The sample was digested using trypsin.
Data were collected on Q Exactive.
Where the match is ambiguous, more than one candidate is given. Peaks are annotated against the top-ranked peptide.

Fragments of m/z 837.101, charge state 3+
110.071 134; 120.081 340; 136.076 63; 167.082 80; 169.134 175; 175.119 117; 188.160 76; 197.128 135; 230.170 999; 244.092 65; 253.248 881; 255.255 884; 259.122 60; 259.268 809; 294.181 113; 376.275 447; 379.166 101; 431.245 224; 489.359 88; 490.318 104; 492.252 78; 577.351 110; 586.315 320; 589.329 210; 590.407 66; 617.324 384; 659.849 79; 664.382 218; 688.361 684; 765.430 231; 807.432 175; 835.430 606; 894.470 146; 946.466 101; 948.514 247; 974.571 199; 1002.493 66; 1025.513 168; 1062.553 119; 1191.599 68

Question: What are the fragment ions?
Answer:
mz,ion
376.275,y1
490.318,y2
577.351,y3
664.382,y4
765.430,y5
894.470,y6
1025.513,y7
659.849,y10^2+
431.245,b2
617.324,b3
688.361,b4
835.430,b5
948.514,b6
1062.553,b7
1191.599,b8
589.329,a3
807.432,a5
169.134,int(PV-CO)
197.128,int(PV)
244.092,int(NE)
294.181,int(PPV)
120.081,imm(F)
230.170,cleaved tag

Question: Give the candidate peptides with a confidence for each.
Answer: [+229.1629]-SNWAFLNEPPVMETSSNK[+229.1629]
Match probability: 0.99
Also possible: -

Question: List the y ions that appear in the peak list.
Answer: y1, y2, y3, y4, y5, y6, y7 and y10.

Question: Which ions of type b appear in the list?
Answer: b2, b3, b4, b5, b6, b7 and b8.

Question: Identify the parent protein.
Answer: Uncharacterized protein (KIW84_050534, A0A9D5ACI6, Pisum sativum), residues 93 to 110.